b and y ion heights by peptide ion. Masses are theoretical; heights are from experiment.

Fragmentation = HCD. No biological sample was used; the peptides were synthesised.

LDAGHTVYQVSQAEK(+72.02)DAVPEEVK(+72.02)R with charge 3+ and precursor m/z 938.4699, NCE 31
175.119 23 y1
229.118 12 b2
300.155 6 b3
357.177 33 b4
375.235 7 y2
415.224 9 y6^2
464.759 2 y7^2
494.236 1 b5
500.277 9 y8^2
542.775 1 b10^2
595.283 4 b6
603.346 7 y4
685.839 9 b13^2
694.352 2 b7
732.389 1 y5
750.360 2 b14^2
829.441 100 y6
857.415 10 b8
928.510 14 y7
943.450 5 b17^2
985.474 8 b9
999.547 10 y8
1084.542 6 b10
1106.032 2 b20^2
1114.574 8 y9
1171.574 10 b11
1299.633 3 b12
1314.690 4 y10
1370.670 1 b13
1499.713 2 b14

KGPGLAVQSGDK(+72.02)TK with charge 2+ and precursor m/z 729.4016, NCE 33
147.113 65 y1
186.124 9 b2
248.160 42 y2
448.277 26 y3
453.282 22 b5
524.319 10 b6
620.325 28 y5
623.388 18 b7
636.843 52 y12^2
665.354 15 y13^2
707.357 53 y6
751.446 11 b8
835.416 37 y7
838.478 11 b9
934.484 63 y8
1005.521 100 y9
1010.527 38 b11
1118.605 14 y10
1175.627 32 y11
1210.643 18 b12
1272.679 20 y12
1311.690 29 b13
1329.701 44 y13

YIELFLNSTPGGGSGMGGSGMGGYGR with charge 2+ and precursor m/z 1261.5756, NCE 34
175.119 71 y1
277.155 62 b2
406.197 72 b3
519.281 33 b4
666.350 20 b5
898.384 18 y10
1230.499 20 y14
1441.595 100 y17

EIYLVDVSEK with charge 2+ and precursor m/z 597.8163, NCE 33
147.113 15 y1
243.134 33 b2
276.155 8 y2
363.187 38 y3
406.197 8 b3
462.256 32 y4
577.283 59 y5
676.351 100 y6
789.435 55 y7
952.499 68 y8

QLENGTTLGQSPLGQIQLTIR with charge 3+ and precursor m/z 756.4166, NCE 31
175.119 100 y1
242.150 30 b2
288.203 2 y2
389.251 23 y3
485.235 3 b4
502.335 14 y4
542.257 2 b5
569.851 38 y10^2
613.367 4 y11^2
630.393 15 y5
743.477 28 y6
871.536 4 y7
892.007 2 y17^2
914.458 1 b9
928.557 36 y8
1041.641 6 y9
1138.694 34 y10
1225.726 10 y11

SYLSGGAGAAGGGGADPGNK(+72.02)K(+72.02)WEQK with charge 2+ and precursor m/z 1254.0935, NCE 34
147.113 17 y1
251.103 26 b2
275.171 15 y2
590.293 35 y4
790.409 23 y5
1258.643 100 y9

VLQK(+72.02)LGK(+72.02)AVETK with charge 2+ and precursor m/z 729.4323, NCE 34
147.113 13 y1
213.160 23 b2
248.160 30 y2
341.218 22 b3
377.203 22 y3
459.269 3 y8^2
476.271 19 y4
541.334 25 b4
547.309 27 y5
559.327 4 y9^2
623.356 3 y10^2
654.419 4 b5
679.898 3 y11^2
747.425 15 y6
804.446 100 y7
917.530 69 y8
1117.646 52 y9
1245.705 16 y10
1358.789 2 y11

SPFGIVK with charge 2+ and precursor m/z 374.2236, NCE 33
147.113 79 y1
185.092 34 b2
246.181 74 y2
282.181 1 y5^2
330.708 52 y6^2
332.160 4 b3
359.265 9 y3
389.182 14 b4
416.287 64 y4
502.266 4 b5
563.355 100 y5
660.408 13 y6

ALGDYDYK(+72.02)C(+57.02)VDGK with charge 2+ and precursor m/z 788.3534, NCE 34
147.113 67 y1
185.128 100 b2
204.134 62 y2
242.150 22 b3
319.161 76 y3
357.177 19 b4
418.230 41 y4
635.267 8 b6
798.330 5 b7
1391.578 24 y11

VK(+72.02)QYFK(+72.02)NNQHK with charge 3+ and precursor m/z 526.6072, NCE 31
147.113 76 y1
284.172 39 y2
300.192 60 b2
320.662 6 y5^2
412.230 17 y3
420.720 13 y6^2
428.250 41 b3
469.753 1 b6^2
494.254 38 y7^2
526.774 100 b7^2
575.786 19 y8^2
591.314 17 b4
639.815 15 y9^2
640.316 62 y5
738.382 17 b5
739.873 36 y10^2
840.432 69 y6
987.501 24 y7
1150.564 18 y8

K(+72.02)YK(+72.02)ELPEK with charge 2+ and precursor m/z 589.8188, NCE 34
147.113 46 y1
276.155 15 y2
364.187 24 b2
373.208 100 y3
486.292 22 y4
564.303 26 b3
615.335 18 y5
693.345 13 b4
806.429 7 b5
815.451 50 y6
978.514 39 y7

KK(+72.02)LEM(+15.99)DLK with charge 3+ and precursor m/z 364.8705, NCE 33
147.113 100 y1
260.197 73 y2
329.218 40 b2
359.694 5 b5^2
375.224 17 y3
442.302 34 b3
571.345 17 b4

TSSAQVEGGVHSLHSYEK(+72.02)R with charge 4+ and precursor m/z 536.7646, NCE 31
175.119 55 y1
189.087 60 b2
276.119 21 b3
347.156 12 b4
375.235 51 y2
446.220 27 y6^2
475.215 5 b5
481.244 45 y12^3
493.239 7 b15^3
504.278 8 y3
524.258 22 y13^3
546.278 27 y8^2
570.768 12 b12^2
614.807 43 y9^2
667.341 15 y4
692.852 13 y11^2
721.363 100 y12^2
754.373 54 y5
760.347 6 b8
785.884 52 y13^2
835.418 72 y14^2
891.432 58 y6
899.448 10 y15^2
934.966 6 y16^2
978.482 9 y17^2
1091.548 30 y8
1327.675 2 y10